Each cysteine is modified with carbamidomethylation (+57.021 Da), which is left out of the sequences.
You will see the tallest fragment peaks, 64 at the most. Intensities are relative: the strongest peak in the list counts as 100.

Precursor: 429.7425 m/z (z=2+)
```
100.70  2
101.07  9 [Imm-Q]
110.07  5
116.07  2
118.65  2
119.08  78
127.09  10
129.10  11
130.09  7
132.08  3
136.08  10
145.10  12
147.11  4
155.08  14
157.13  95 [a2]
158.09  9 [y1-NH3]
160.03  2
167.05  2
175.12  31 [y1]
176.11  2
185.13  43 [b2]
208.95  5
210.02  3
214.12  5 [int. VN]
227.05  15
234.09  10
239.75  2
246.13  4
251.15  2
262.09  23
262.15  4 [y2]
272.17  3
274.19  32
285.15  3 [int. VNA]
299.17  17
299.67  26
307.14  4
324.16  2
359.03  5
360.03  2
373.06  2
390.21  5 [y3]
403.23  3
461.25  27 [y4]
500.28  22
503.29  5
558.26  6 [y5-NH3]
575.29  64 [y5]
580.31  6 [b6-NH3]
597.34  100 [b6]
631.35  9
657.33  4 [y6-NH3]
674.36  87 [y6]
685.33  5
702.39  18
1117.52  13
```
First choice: AIVNAQSR [0.99]
Modifications: none
Elemental formula: C35H63N13O12
Precursor mass error: -1.7 ppm
Bond coverage: 6 of 7
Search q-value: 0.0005
Protein match: Uridine phosphorylase (Dmel\CG3788, Q8T8S2)
Protein positions: 22-29
Residues the ladder does not order: A1-I2

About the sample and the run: Sample: Drosophila melanogaster. Sperm in LDS buffer with reducing agent, 1D SDS-PAGE, in-gel trypsin digestion; nano C18 EASY-spray column, 120 min acetonitrile gradient; Q Exactive, data-dependent Top 20 MS/MS. Sample details: strain: w1118; material: sperm from seminal vesicles; time: 7 days old; medium: cornmeal medium. The protease here was trypsin. Data acquired on Q Exactive.